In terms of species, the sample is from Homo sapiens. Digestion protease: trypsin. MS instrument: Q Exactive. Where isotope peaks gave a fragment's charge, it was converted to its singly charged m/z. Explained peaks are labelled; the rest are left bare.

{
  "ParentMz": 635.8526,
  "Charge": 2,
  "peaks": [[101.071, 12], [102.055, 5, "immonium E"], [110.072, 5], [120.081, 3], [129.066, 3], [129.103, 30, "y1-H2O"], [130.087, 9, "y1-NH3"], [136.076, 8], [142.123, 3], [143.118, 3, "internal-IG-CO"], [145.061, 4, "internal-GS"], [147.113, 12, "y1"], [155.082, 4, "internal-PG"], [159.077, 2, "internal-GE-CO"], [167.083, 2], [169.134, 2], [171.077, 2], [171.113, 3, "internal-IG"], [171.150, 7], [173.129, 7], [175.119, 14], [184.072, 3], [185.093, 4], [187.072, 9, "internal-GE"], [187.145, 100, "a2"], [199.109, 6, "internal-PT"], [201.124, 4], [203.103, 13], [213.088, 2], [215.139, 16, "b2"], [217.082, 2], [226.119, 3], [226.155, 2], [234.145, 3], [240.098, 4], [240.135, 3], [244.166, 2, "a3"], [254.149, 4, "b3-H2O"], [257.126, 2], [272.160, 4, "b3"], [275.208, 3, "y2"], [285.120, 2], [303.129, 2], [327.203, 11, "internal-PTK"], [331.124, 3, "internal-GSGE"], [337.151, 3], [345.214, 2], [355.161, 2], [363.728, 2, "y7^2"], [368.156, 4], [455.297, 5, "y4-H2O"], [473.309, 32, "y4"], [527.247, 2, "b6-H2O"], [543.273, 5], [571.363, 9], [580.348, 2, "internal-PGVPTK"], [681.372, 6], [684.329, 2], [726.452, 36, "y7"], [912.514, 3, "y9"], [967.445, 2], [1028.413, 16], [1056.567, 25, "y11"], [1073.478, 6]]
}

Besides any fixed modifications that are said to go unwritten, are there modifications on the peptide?
None.

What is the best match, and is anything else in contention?
TIGSGEPGVPTKK
Reliability: secure, 99%